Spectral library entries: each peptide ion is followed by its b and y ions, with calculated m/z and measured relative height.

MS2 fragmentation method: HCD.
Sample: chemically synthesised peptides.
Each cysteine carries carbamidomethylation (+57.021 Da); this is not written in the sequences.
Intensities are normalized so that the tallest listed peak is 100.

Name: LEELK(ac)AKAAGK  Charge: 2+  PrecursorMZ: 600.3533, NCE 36
147.113 | 23 [y1+]
204.134 | 38 [y2+]
243.134 | 100 [b2+]
275.171 | 24 [y3+]
346.208 | 37 [y4+]
358.227 | 13 [y7++]
372.177 | 46 [b3+]
414.769 | 21 [y8++]
474.303 | 35 [y5+]
479.290 | 11 [y9++]
485.261 | 5 [b4+]
543.811 | 14 [y10++]
545.341 | 78 [y6+]
655.366 | 3 [b5+]
715.446 | 62 [y7+]
726.403 | 3 [b6+]
828.530 | 39 [y8+]
925.535 | 7 [b8+]
957.573 | 44 [y9+]
996.572 | 3 [b9+]
1086.615 | 12 [y10+]

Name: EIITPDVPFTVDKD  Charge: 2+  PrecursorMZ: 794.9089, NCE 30
243.134 | 78 [b2+]
262.140 | 6 [y2+]
356.218 | 26 [b3+]
377.167 | 12 [y3+]
411.206 | 2 [y7++]
457.266 | 19 [b4+]
476.235 | 6 [y4+]
566.780 | 36 [y10++]
577.283 | 10 [y5+]
617.304 | 11 [y11++]
724.351 | 3 [y6+]
728.390 | 2 [b13++]
768.414 | 2 [b7+]
821.404 | 68 [y7+]
920.472 | 21 [y8+]
1035.499 | 7 [y9+]
1132.552 | 100 [y10+]
1233.600 | 34 [y11+]
1346.684 | 13 [y12+]

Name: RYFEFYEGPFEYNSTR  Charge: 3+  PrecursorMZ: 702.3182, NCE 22
175.119 | 2 [y1+]
276.167 | 4 [y2+]
320.656 | 3 [y5++]
363.199 | 8 [y3+]
385.177 | 3 [y6++]
453.711 | 8 [b6++]
458.712 | 2 [y7++]
467.240 | 2 [b3+]
477.242 | 19 [y4+]
507.238 | 100 [y8++]
518.232 | 18 [b7++]
535.749 | 74 [y9++]
546.743 | 16 [b8++]
595.269 | 7 [b9++]
596.283 | 13 [b4+]
600.270 | 13 [y10++]
640.305 | 50 [y5+]
668.803 | 9 [b10++]
681.802 | 6 [y11++]
733.325 | 19 [b11++]
743.351 | 51 [b5+]
755.336 | 2 [y12++]
769.348 | 31 [y6+]
814.856 | 2 [b12++]
906.414 | 39 [b6+]
916.416 | 17 [y7+]
1013.469 | 35 [y8+]
1035.457 | 54 [b7+]
1070.490 | 37 [y9+]
1092.479 | 57 [b8+]
1199.533 | 8 [y10+]
1336.600 | 2 [b10+]
1465.642 | 2 [b11+]

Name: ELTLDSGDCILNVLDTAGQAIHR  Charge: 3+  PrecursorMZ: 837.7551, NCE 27
175.119 | 9 [y1+]
243.134 | 21 [b2+]
312.178 | 16 [y2+]
344.182 | 21 [b3+]
425.262 | 9 [y3+]
647.847 | 7 [y12++]
681.379 | 20 [y6+]
704.389 | 10 [y13++]
752.416 | 15 [y7+]
840.946 | 19 [y15++]
853.464 | 12 [y8+]
898.460 | 12 [y16++]
926.970 | 34 [y17++]
968.491 | 33 [y9+]
970.486 | 58 [y18++]
1028.000 | 100 [y19++]
1081.575 | 35 [y10+]
1084.542 | 31 [y20++]
1135.066 | 33 [y21++]
1180.643 | 9 [y11+]
1294.686 | 21 [y12+]
1407.770 | 15 [y13+]

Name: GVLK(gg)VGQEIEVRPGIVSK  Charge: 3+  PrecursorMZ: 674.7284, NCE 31
147.113 | 13 [y1+]
157.097 | 10 [b2+]
234.145 | 17 [y2+]
270.181 | 6 [b3+]
428.274 | 6 [y8++]
512.319 | 16 [b4+]
549.338 | 6 [y10++]
600.372 | 8 [y6+]
611.388 | 13 [b5+]
613.859 | 6 [y11++]
677.888 | 6 [y12++]
706.399 | 79 [y13++]
755.933 | 100 [y14++]
855.541 | 7 [y8+]
877.002 | 40 [y15++]
933.544 | 14 [y16++]
984.584 | 12 [y9+]
1097.668 | 5 [y10+]
1226.710 | 6 [y11+]
1411.790 | 3 [y13+]

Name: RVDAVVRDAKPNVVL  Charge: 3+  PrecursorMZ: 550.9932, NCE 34
132.102 | 13 [y1+]
231.170 | 6 [y2+]
371.204 | 16 [b3+]
398.743 | 11 [b7++]
442.241 | 6 [b4+]
456.257 | 100 [b8++]
491.775 | 22 [b9++]
541.309 | 10 [b5+]
555.823 | 33 [b10++]
640.378 | 6 [b6+]
640.888 | 2 [y12++]
661.370 | 24 [b12++]
710.905 | 14 [b13++]
740.466 | 5 [y7+]
760.439 | 8 [b14++]